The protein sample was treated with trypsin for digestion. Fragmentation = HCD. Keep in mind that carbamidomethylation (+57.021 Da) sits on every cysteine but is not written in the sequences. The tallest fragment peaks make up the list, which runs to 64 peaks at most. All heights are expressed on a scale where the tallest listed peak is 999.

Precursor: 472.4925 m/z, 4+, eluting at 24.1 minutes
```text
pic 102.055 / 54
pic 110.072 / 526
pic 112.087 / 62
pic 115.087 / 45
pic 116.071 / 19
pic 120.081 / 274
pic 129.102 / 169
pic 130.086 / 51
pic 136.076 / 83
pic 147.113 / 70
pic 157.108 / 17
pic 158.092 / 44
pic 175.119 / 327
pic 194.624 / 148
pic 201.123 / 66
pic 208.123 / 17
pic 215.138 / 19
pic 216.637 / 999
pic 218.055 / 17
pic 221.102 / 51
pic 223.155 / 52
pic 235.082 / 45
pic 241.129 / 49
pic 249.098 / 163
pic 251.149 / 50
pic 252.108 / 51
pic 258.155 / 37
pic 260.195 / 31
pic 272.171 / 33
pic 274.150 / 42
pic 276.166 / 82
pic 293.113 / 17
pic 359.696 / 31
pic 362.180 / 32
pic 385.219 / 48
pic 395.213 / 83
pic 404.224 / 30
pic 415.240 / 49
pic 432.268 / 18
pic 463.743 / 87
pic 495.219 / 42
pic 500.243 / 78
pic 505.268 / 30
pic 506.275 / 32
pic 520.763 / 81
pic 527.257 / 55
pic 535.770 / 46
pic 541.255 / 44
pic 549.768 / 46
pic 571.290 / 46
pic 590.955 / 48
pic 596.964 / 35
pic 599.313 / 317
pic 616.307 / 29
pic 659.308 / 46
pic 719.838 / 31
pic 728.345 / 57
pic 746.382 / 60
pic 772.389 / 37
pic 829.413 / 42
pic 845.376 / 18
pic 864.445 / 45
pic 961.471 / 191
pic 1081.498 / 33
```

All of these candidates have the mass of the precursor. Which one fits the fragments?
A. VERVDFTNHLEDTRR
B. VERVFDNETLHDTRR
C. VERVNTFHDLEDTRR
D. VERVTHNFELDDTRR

A

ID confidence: near certain
Assignments: immonium E at 102.055; immonium H at 110.072; immonium R-NH3 at 112.087; immonium F at 120.081; y_1-H2O at 157.108; y_1-NH3 at 158.092; y_1 at 175.119; a_2 at 201.123; y_3-NH3²⁺ at 208.123; y_3²⁺ at 216.637; int. HL-CO at 223.155; int. HL at 251.149; int. NH at 252.108; int. TR at 258.155; y_4²⁺ at 274.150; b_3 at 385.219; y_6²⁺ at 395.213; y_3-NH3 at 415.240; y_3 at 432.268; y_7²⁺ at 463.743; int. HLED at 495.219; int. ERVD at 500.243; y_8²⁺ at 520.763; b_9-NH3²⁺ at 541.255; b_9²⁺ at 549.768; y_9²⁺ at 571.290; b_5 at 599.313; y_5-NH3 at 659.308; b_12-NH3²⁺ at 719.838; b_12²⁺ at 728.345; b_6 at 746.382; y_6-NH3 at 772.389; b_7-H2O at 829.413; b_8 at 961.471; b_9-NH3 at 1081.498